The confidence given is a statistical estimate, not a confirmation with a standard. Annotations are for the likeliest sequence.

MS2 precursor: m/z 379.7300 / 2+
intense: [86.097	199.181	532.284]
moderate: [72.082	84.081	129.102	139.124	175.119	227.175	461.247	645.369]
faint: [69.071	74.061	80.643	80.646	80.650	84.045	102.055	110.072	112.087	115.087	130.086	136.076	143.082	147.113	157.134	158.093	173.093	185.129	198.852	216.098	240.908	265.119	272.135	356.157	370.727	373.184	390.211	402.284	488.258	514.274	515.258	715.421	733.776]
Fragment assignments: 74.061 is immonium T, 86.097 is immonium L/I, 112.087 is immonium R-17, 115.087 is internal AA-28, 143.082 is internal AA, 157.134 is internal IA-28, 158.093 is y1-17, 173.093 is internal AT, 175.119 is y1, 185.129 is internal IA, 199.181 is a2, 216.098 is internal TN, 227.175 is b2, 272.135 is y2-17, 370.727 is precursor-18^2, 373.184 is y3-17, 390.211 is y3, 461.247 is y4, 514.274 is y5-18, 515.258 is y5-17, 532.284 is y5, 645.369 is y6
Best match: IIAATNR
P(correct): 0.40
Other contenders: LLAATNR [0.40]; ILAATNR [0.15]
Neutral mass: 757.445 Da

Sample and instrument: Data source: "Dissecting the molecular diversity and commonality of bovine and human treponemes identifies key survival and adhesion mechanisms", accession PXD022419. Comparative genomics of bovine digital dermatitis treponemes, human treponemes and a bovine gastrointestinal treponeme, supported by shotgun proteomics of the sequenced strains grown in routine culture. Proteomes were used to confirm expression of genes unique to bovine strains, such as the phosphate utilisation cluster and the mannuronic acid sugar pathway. Digest: trypsin. MS used: Q Exactive.